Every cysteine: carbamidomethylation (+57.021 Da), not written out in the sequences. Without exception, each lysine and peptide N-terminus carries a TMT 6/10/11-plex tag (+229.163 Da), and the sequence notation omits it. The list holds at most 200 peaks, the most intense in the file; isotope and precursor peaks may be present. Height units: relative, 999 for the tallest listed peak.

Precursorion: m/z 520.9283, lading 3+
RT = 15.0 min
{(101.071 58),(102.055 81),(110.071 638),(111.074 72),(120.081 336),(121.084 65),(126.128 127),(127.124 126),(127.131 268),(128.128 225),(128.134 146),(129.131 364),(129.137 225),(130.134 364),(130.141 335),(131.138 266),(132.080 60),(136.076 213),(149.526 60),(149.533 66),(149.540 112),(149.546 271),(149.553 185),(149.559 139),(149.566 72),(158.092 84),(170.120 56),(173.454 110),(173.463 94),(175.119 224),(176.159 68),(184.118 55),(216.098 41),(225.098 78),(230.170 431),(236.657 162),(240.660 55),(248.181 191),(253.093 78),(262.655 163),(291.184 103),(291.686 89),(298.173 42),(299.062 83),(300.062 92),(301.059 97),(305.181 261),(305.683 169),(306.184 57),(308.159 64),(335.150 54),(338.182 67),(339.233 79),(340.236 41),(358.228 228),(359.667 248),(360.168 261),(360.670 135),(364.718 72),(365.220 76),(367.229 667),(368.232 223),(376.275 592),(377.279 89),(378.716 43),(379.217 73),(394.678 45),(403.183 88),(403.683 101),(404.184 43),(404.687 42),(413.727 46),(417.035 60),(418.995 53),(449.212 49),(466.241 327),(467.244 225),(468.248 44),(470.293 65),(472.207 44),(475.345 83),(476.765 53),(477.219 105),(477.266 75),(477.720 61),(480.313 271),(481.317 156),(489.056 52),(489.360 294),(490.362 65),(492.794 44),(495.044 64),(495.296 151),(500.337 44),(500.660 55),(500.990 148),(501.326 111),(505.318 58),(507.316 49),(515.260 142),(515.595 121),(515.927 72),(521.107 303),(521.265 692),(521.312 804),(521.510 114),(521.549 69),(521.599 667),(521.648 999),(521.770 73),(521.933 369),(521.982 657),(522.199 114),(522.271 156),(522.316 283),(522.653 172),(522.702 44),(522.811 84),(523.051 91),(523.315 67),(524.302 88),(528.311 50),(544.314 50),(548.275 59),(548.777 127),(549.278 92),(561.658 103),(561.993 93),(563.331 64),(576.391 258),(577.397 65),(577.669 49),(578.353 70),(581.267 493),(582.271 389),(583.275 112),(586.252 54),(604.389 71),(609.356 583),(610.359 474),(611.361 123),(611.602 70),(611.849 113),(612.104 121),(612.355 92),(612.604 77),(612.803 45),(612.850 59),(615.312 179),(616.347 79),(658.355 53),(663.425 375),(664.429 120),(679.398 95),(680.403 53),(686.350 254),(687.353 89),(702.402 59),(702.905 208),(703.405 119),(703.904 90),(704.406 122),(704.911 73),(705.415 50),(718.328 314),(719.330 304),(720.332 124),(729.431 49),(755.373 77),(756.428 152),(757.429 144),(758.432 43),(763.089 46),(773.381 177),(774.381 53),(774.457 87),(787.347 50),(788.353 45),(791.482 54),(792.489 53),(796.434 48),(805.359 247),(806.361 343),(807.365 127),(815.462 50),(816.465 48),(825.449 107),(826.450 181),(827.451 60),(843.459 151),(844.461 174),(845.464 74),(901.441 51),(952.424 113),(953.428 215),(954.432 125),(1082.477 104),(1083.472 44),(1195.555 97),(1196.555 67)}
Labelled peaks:
- y1 +R, 175.119
- y2 +Y, 338.182
- y3 +Q, 466.241
- y4 +D, 581.267
- y5 +H, 718.328
- y5^2, 359.667
- y6 +S, 805.359
- y6^2, 403.183
- y7 +F, 952.424
- b1 +H, 367.229
- b1^2, 184.118
- b2 +L, 480.313
- b2^2, 240.660
- b3 +E, 609.356
- b3^2, 305.181
- b4 +F, 756.428
- b4^2, 378.716
- b5 +S, 843.459
- b7^2 +HD, 548.275
- y1-NH3, 158.092
- y3-NH3, 449.212
- y6-H2O, 787.347
- b5-H2O, 825.449
- a1, 339.233
- a5, 815.462
- imm(Q), 101.071
- imm(E), 102.055
- imm(H), 110.071
- imm(F), 120.081
- imm(Y), 136.076
- whole tag, 230.170
- reporter, 126.128
- reporter, 127.124
- reporter, 127.131
- reporter, 128.128
- reporter, 128.134
- reporter, 129.131
- reporter, 129.137
- reporter, 130.134
- reporter, 130.141
- reporter, 131.138
- imm(H) isotope, 111.074
- imm(F) isotope, 121.084
- b3^2 isotope, 305.683
- b3^2 2nd isotope, 306.184
- a1 isotope, 340.236
- b1 isotope, 368.232
- b2 isotope, 481.317
- y4 isotope, 582.271
- y4 2nd isotope, 583.275
- b3 isotope, 610.359
- b3 2nd isotope, 611.361
- b4 isotope, 757.429
- b4 2nd isotope, 758.432
- y6-H2O isotope, 788.353
- a5 isotope, 816.465
Peptide matches:
1. HLEFSHDQYR (confidence 99%)
Modifications: only the fixed ones
Calculated mass: 1559.7684 Da
Precursor error: -3.4 ppm
Bonds covered: 9 of 9
Source protein: N-acetylneuraminate-9-phosphate synthase (NANS, Q9NR45)
Protein positions: 87-96
Organism: Homo sapiens
Measured neutral mass: 1559.763 Da
Order not fixed by the main ion series: none

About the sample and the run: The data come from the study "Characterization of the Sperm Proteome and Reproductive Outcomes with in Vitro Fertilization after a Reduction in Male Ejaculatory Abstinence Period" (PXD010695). The sample was obtained from Homo sapiens. Experimental condition: material: sperm from semen; clinical group: normal. Proteolysis was carried out with trypsin. Acquisition: HCD on Orbitrap Fusion.